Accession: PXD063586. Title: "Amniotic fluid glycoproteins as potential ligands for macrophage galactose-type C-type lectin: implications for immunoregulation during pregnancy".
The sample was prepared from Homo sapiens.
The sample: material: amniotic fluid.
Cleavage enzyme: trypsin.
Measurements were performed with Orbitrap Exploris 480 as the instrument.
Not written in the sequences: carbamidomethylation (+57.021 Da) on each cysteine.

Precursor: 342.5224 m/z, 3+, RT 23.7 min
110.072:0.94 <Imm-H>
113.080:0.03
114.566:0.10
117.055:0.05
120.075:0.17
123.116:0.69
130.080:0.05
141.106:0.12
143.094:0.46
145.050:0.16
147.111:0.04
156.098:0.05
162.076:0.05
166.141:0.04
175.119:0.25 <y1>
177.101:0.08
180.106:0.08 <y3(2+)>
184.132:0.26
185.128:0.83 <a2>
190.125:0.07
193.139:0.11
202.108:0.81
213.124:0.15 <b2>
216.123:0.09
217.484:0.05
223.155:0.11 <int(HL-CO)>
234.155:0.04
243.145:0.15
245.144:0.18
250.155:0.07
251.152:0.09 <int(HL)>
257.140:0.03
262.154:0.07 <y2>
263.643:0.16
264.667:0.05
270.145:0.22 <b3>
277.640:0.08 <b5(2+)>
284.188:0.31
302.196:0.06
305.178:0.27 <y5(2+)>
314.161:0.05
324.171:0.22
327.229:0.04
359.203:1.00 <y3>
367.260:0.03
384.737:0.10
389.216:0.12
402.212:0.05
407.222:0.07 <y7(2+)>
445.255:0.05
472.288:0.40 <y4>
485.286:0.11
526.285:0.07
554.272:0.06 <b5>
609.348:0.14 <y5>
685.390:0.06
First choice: [Delta:H(2)C(2)]-SVGFHLPSR
Posterior probability: 0.80
Observed mass: 1024.545 Da